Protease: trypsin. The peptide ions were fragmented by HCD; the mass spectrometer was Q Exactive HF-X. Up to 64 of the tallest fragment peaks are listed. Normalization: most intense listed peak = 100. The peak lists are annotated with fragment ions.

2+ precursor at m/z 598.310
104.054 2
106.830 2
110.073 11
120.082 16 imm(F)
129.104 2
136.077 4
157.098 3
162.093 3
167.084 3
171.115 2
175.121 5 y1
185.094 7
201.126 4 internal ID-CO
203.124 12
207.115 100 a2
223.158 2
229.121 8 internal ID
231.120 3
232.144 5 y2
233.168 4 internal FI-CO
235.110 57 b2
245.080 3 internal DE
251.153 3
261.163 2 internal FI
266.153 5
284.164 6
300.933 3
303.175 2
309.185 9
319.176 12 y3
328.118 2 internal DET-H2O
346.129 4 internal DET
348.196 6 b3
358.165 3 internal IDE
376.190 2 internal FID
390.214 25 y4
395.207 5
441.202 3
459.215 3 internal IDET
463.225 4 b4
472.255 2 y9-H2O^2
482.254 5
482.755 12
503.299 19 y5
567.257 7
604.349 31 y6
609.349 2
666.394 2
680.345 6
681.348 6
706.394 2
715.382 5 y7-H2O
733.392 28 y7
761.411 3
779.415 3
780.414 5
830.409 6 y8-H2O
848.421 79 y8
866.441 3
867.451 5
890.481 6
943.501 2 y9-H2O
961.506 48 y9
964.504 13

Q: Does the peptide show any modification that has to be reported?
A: The answer is no.

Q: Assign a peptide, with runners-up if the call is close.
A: SFIDETLASGR (prob. 99%)
Probable co-eluting peptide: MVPSVLGDYGR, charge 2, m/z 597.31; its peaks: b2 (231.120) | y3 (395.207) | y5 (567.257) | y6 (680.345) | y7 (779.415)